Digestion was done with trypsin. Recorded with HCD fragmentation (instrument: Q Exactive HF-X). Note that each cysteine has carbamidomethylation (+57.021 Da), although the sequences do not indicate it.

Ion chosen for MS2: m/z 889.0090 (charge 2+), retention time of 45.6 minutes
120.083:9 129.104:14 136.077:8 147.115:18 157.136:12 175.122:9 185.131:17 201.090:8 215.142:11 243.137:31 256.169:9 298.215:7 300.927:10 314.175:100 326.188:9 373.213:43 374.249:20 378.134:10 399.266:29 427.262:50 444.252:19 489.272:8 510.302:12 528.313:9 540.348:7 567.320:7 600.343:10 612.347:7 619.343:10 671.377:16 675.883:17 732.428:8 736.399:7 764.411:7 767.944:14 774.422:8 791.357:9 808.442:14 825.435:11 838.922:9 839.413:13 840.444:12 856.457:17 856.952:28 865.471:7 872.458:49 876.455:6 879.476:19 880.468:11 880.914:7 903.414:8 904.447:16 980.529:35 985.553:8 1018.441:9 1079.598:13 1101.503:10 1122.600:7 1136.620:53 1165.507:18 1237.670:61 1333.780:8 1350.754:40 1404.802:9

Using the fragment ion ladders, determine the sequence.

The precursor appears at m/z 889.0090 with charge 2+; its neutral mass is 1776.003 Da.

The y series goes from the C-terminus, and its starting value is water plus a proton (19.018):
y1 147.115: +128.097 = K
y3 373.213: +226.098 = perhaps E + P (order unknown)
y4 444.252: +71.039 = A
y? 600.343: +156.091 = perhaps R, or G + V (order unknown)
y? 671.377: +71.034 = A
y? 808.442: +137.065 = H
y? 879.476: +71.034 = A
y? 980.529: +101.053 = T
y? 1079.598: +99.069 = V
y? 1136.620: +57.022 = G
y? 1237.670: +101.050 = T
y? 1350.754: +113.084 = L/I
From the last y ion to the intact peptide (MH+): 426.26 = a stretch that the mass alone does not identify

The b series is read from the N-terminus and starts from a proton (1.007):
b2 243.137: +242.130 = perhaps E + L/I, or K + N (order unknown)
b3 314.175: +71.038 = A
b4 427.262: +113.087 = L/I
b5 540.348: +113.086 = L/I
b? 1404.802: +864.454 = a stretch that the mass alone does not identify
From the final b ion to the full peptide (MH+, water subtracted): 354.20 = a stretch that the mass alone does not identify

Reading, N- to C-terminus: [gap 242.130]ALLTGVTAHA[gap 156.091]A[gap 226.098]K (unresolved stretches are given as masses). L stands for leucine or isoleucine, which have the same mass.

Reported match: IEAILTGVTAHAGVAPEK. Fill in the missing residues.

242.130 = IE (calculated 242.127)
156.091 = GV (calculated 156.090)
226.098 = PE (calculated 226.095)
Whole peptide: calculated 1775.978 Da, measured 1776.003.

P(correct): 0.99
Peak annotations:
129.104 → y1-H2O
147.115 → y1
157.136 → internal AI-CO
185.131 → internal AI
201.090 → internal EA
215.142 → a2
243.137 → b2
298.215 → internal AIL
314.175 → b3
373.213 → y3
399.266 → a4
427.262 → b4
444.252 → y4
540.348 → b5
600.343 → y6
619.343 → y13++
671.377 → y7
675.883 → y14++
732.428 → y15++
767.944 → y16++
808.442 → y8
879.476 → y9
980.529 → y10
1079.598 → y11
1136.620 → y12
1237.670 → y13
1350.754 → y14
1404.802 → b15